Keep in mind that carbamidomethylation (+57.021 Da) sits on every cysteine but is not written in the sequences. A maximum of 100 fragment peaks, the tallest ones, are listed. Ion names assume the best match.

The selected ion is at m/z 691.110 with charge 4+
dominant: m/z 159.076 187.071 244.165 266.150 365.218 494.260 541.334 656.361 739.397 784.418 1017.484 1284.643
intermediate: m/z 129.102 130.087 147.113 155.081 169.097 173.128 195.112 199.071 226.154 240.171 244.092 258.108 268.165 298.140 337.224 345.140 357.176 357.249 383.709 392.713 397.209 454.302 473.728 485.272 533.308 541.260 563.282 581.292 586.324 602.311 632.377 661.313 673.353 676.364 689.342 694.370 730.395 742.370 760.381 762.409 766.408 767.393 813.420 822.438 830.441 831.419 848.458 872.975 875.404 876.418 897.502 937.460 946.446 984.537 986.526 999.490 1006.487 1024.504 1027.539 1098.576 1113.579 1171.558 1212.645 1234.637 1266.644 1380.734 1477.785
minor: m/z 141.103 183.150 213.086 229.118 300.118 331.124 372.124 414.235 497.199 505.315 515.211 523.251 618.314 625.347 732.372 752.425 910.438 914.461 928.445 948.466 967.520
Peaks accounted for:
mz,ion
129.102,y1-H2O
130.087,y1-NH3
141.103,int. AP-CO
147.113,y1
155.081,int. PG
159.076,a2
169.097,int. AP
187.071,b2
195.112,int. PP
226.154,y2-H2O
229.118,int. VE
244.092,int. QD
244.165,y2
258.108,b3
266.150,int. PPA
268.165,int. PGI
300.118,int. DSP
331.124,int. QDS
345.140,b4
357.176,int. IQD
357.249,y3
365.218,int. PGIP
383.709,y7-H2O^2+
392.713,y7^2+
397.209,int. PAVE
414.235,int. KVDA
454.302,y4
473.728,b10^2+
494.260,int. PPAVE
515.211,b6-H2O
533.308,int. PGIPPA
541.334,y5
581.292,int. PPAVES
656.361,y6
661.313,b7
730.395,y14-H2O^2+
739.397,y14^2+
742.370,b8-H2O
760.381,b8
766.408,y7-H2O
767.393,y7-NH3
784.418,y7
872.975,y17^2+
875.404,b9
897.502,y8
946.446,b10
984.537,y9
1017.484,b11
1113.579,y10
1171.558,b13
1212.645,y11
1284.643,b14
1380.734,y13
1477.785,y14
Leading candidate: DAASSTKVDAAPGIPPAVESIQDSPLPK
How sure: 0.99
Modified residues: none | Formula: C120H197N31O43 | Cleavages seen: 22 of 27 | Protein: Tubulin-specific chaperone C (TBCC, Q15814) | Measured neutral mass: 2760.411 Da | Stretches of unproven order: D1-A2, S5-K7, P12-G13, P16-A17

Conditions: Organism: Homo sapiens. Digest: trypsin. How were the ions fragmented? By HCD.